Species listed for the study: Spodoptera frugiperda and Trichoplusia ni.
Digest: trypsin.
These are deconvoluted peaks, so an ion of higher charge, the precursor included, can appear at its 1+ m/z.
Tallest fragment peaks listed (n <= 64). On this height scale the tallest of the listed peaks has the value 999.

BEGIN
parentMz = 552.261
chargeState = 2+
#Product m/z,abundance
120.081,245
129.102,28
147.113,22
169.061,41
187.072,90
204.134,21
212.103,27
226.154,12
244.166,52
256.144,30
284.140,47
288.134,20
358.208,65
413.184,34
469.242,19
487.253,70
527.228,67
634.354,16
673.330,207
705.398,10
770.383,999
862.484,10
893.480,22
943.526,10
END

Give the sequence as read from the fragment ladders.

The precursor is at m/z 552.261, its charge is 2+, and its neutral mass is 1102.507 Da.

Beginning at water plus a proton (19.018), read the y ions from the C-terminus:
y1 147.113: +128.095 = K
y2 244.166: +97.053 = P
y3 358.208: +114.042 = N
y4 487.253: +129.045 = E
y5 673.330: +186.077 = W
y6 770.383: +97.053 = P
The last y ion falls 333.13 short of MH+, which corresponds to maybe F + W, or M(+15.99) + W; order not shown

Partial sequence: [333.13 Da]PWENPK.

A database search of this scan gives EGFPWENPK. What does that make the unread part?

The gap of 333.13 is EGF, calculated 333.132.
Peptide mass: 1102.508 Da (calculated).

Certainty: 99%
What each peak is: [(120.081, "imm. F"), (129.102, "y1-H2O"), (147.113, "y1"), (169.061, "b2-H2O"), (187.072, "b2"), (212.103, "int NP"), (226.154, "y2-H2O"), (244.166, "y2"), (256.144, "int PW-CO"), (284.140, "int PW"), (358.208, "y3"), (413.184, "b4-H2O"), (469.242, "y4-H2O"), (487.253, "y4"), (527.228, "int PWEN"), (673.330, "y5"), (770.383, "y6")]